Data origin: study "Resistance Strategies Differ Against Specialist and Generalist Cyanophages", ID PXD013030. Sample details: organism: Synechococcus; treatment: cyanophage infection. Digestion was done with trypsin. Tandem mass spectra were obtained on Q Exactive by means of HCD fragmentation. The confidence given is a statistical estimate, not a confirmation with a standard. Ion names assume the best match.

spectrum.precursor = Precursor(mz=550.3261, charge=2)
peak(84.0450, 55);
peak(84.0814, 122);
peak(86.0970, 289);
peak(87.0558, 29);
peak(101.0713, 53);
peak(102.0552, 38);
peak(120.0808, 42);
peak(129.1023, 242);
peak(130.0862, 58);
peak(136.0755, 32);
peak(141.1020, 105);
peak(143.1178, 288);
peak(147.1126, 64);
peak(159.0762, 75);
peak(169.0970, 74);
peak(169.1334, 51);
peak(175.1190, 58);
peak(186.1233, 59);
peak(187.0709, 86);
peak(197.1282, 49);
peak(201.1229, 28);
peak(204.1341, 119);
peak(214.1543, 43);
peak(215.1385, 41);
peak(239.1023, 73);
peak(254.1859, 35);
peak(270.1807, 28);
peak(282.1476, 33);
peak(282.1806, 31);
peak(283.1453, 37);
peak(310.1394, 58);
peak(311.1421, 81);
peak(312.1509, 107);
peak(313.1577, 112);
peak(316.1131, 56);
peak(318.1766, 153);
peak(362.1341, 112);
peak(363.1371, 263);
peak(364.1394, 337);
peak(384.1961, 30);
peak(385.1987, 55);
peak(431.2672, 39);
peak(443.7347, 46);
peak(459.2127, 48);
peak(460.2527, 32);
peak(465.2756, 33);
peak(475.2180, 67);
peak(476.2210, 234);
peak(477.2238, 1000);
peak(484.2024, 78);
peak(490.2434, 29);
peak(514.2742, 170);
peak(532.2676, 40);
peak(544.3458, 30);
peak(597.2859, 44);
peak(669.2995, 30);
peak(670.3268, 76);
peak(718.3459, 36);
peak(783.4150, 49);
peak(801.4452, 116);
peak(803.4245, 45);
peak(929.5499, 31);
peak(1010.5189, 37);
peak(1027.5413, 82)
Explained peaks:
| m/z | ion |
|---|---|
| 147.1126 | y1 |
| 460.2527 | y4 |
| 801.4452 | y7 |
| 929.5499 | y8 |
| 465.2756 | y8^2+ |
| 129.1023 | y1-18 |
| 130.0862 | y1-17 |
| 282.1806 | b2-17 |
| 143.1178 | a1 |
| 84.0450 | immonium Q-17 |
| 84.0814 | immonium K-17 |
| 86.0970 | immonium L/I |
| 87.0558 | immonium N |
| 101.0713 | immonium Q |
First choice: [Carbamidomethyl]-LKDLLANQK (confidence 0.60)
Neutral mass: 1098.638 Da